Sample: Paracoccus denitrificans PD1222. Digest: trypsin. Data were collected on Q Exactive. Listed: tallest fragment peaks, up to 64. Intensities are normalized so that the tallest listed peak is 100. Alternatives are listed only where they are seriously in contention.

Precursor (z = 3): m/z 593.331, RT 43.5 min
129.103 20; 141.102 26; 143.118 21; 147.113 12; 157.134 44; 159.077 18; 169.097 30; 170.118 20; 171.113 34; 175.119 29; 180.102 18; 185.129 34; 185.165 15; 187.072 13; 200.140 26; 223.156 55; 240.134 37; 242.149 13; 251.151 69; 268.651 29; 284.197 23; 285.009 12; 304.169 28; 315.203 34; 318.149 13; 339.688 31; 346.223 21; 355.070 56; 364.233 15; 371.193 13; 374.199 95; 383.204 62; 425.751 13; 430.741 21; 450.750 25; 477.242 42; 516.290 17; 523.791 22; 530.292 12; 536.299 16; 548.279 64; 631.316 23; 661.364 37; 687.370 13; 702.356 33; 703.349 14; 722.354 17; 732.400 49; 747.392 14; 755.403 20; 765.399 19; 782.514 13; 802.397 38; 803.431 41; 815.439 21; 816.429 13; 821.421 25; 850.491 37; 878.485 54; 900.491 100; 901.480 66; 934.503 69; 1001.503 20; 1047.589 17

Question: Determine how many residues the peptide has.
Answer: Length: 18 residues.

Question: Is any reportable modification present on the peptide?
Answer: No modifications to list.

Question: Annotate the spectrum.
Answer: 175.119: y1+ | 477.242: y5+ | 548.279: y6+ | 661.364: y7+ | 732.400: y8+ | 803.431: y9+ | 900.491: y10+ | 450.750: y10++ | 536.299: b4+ | 268.651: b4++ | 304.169: b5++ | 339.688: b6++ | 765.399: b7+ | 383.204: b7++ | 878.485: b8+ | 523.791: b10++ | 747.392: b7-H2O+ | 374.199: b7-H2O++ | 430.741: b8-H2O++ | 850.491: a8+ | 240.134: PAA internal

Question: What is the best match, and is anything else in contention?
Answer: RIEHAASLPAALASAGSR (confidence 90%)
Probably mixed in: LAGELADAVNGR (2+), giving 185.129: b2+ | 242.149: b3+ | 371.193: b4+ | 516.290: y5+ | 631.316: y6+ | 702.356: y7+ | 815.439: y8+ | 1001.503: y10+